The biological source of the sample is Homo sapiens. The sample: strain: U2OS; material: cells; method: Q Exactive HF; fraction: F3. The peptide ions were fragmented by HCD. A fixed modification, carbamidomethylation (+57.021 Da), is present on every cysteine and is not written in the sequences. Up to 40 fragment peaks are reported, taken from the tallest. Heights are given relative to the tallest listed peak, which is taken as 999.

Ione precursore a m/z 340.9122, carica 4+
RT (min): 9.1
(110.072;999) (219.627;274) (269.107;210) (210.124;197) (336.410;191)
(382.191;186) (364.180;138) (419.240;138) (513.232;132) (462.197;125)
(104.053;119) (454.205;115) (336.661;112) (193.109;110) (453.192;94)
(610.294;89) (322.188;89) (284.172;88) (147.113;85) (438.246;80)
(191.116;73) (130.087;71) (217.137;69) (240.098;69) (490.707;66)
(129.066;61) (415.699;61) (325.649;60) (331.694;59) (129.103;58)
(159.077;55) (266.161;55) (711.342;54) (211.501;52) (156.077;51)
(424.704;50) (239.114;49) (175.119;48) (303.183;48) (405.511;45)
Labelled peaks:
  147.113 y1
  284.172 y2
  191.116 y3++
  438.246 y4
  219.627 y4++
  610.294 y6
  711.342 y7
  424.704 y8++
  269.107 b2
  382.191 b3
  513.232 b4
  325.649 b5++
  462.197 b8++
  490.707 b9++
  405.511 b11+++
  129.103 y1-H2O
  130.087 y1-NH3
  266.161 y2-H2O
  415.699 y8-H2O++
  364.180 b3-H2O
  453.192 b8-H2O++
  336.410 parent-H2O++++
  159.077 int. TG
  239.114 int. HT
  104.053 immonium M
  110.072 immonium H
  336.661 parent-H2O++++ isotope
Best match: HMIMHTGDGPHK 0.99
PTMs: none; Chemical formula: C57H89N19O16S2; Explained intensity: 77%; Bond coverage: 9 of 11; Measured neutral mass: 1359.620 Da